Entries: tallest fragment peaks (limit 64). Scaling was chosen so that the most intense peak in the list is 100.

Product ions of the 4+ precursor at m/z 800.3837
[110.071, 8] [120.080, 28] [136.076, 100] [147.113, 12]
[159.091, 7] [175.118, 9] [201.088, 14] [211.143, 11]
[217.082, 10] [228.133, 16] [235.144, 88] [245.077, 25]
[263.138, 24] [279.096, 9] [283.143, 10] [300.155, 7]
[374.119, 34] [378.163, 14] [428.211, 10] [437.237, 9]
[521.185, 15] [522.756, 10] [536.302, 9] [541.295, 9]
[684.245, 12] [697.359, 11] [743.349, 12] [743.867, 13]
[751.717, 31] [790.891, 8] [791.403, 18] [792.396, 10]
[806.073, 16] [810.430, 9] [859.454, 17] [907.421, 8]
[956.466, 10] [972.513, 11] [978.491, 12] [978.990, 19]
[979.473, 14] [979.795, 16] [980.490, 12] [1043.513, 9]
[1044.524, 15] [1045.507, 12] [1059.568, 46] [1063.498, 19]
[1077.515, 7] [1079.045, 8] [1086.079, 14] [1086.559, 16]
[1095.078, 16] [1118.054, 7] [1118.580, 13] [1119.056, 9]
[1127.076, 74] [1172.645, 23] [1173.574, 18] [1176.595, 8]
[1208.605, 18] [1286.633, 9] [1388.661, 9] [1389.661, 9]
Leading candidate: VYDEEFYPTVHLGNTFLESM(+15.99)LDQHGLK - good
Chemical formula: C145H212N34O46S; Calculated monoisotopic mass: 3197.5016 Da; Matched intensity: 56%; Cleavages seen: 10 of 26; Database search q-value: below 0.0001; Neutral mass: 3197.506 Da; Residues whose order the peaks leave open: V1-Y2, E4-F6, P8-V10, H11-F16, S19-L21, D22-L26
Peaks accounted for:
y1	147.113
y6	697.359
y9	1044.524
y9 2+	522.756
y10	1173.574
y11	1286.633
y17 2+	978.491
y20 2+	1127.076
y20 3+	751.717
y21 2+	1208.605
y21 3+	806.073
y25 3+	979.473
b2	263.138
b3	378.163
y20-CH4SO 2+	1095.078
y20-H2O 2+	1118.054
a2	235.144
internal ES	217.082
internal DE	245.077
internal YD	279.096
internal DEE	374.119
Imm-H	110.071
Imm-F	120.080
Imm-Y	136.076
y17 2+ isotope	978.990

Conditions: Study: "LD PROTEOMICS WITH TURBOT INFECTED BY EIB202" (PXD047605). The sample was sourced from Scophthalmus maximus. Conditions of this sample: material: liver lipid droplets; time: 48 hours post-injection; treatment: PBS injection (control). Cleaved with trypsin. Recorded with HCD fragmentation (instrument: Q Exactive HF).